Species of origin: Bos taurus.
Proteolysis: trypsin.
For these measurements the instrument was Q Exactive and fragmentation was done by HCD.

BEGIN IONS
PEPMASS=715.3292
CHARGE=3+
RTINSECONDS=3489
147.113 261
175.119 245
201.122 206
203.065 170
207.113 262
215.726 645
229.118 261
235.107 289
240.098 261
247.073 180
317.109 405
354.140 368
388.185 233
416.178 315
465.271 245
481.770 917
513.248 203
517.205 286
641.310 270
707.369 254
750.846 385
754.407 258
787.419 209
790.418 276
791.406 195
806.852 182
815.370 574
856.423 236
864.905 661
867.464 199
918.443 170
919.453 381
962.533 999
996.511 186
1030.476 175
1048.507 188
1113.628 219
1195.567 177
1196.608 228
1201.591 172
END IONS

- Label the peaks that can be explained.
  175.119 → y1 +R
513.248 → y4 +NSH
641.310 → y5 +Q
754.407 → y6 +L
867.464 → y7 +L
996.511 → y8 +E
1196.608 → y10 +AE
750.846 → y13^2 +GSC(cam)
815.370 → y14^2 +E
864.905 → y15^2 +V
203.065 → b2 +SD
317.109 → b3 +N
416.178 → b4 +V
806.852 → y14-17^2
388.185 → a4

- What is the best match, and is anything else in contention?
  SDNVVEGSC(cam)AEELLQNSHR
Certainty: 99%

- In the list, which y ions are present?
  y1, y4, y5, y6, y7, y8, y10, y13, y14 and y15.

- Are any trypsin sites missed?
  Missed sites: 0.

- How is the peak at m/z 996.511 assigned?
  At m/z 996.511: y8, corresponding to the last 8 residues (ELLQNSHR), charge 1+.

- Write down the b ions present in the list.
  b2, b3 and b4.